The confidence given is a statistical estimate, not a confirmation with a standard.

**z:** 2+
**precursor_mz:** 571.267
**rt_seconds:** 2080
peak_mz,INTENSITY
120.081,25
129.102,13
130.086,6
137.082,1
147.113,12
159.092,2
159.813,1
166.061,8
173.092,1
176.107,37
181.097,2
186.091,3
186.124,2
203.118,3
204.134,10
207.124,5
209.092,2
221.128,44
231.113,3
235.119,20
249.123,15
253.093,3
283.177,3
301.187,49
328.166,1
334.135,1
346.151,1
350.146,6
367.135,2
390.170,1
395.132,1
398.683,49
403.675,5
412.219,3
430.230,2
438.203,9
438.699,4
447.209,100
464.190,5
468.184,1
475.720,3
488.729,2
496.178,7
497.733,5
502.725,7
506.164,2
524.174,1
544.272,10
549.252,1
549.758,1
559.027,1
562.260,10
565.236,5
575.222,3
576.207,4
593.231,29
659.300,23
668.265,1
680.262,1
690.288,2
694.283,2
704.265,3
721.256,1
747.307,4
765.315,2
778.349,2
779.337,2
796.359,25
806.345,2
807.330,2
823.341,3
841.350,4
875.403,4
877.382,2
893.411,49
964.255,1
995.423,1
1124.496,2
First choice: FTPHDNEPGK
P(correct): 0.99
Not ruled out: -
Elemental formula: C50H72N14O17 | Calculated mass: 1140.5200 Da | Backbone bonds with an ion: 9 of 9 | Measured neutral mass: 1140.519 Da | Specificity: one end was not made by the enzyme | Order not fixed by the main ion series: none
Ion assignments:
147.113	y1 +K
204.134	y2 +G
301.187	y3 +P
430.230	y4 +E
544.272	y5 +N
659.300	y6 +D
796.359	y7 +H
398.683	y7^2
893.411	y8 +P
447.209	y8^2
497.733	y9^2 +T
249.123	b2 +FT
841.350	b7
995.423	b9 +PG
129.102	y1-18
130.086	y1-17
186.124	y2-18
283.177	y3-18
412.219	y4-18
778.349	y7-18
779.337	y7-17
390.170	y7-17^2
875.403	y8-18
438.203	y8-18^2
438.699	y8-17^2
488.729	y9-18^2
231.113	b2-18
328.166	b3-18
823.341	b7-18
221.128	a2
562.260	p-18^2
207.124	int PH-28
235.119	int PH
253.093	int HD
350.146	int PHD
367.135	int HDN
464.190	int PHDN
496.178	int HDNE
593.231	int PHDNE
690.288	int PHDNEP
120.081	imm F

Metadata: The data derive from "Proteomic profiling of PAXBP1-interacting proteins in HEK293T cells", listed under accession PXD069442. The sample material stems from Homo sapiens. The study maps the protein interaction network of the spliceosome assembly factor PAXBP1 in HEK293T cells to understand how it mediates spliceosome assembly and alternative splicing. Recorded for this sample: strain: HEK293T; material: cells; extract: in-gel tryptic digest of gel slices. Digestion enzyme: trypsin. Fragment spectra were generated by HCD and measured on Orbitrap Fusion.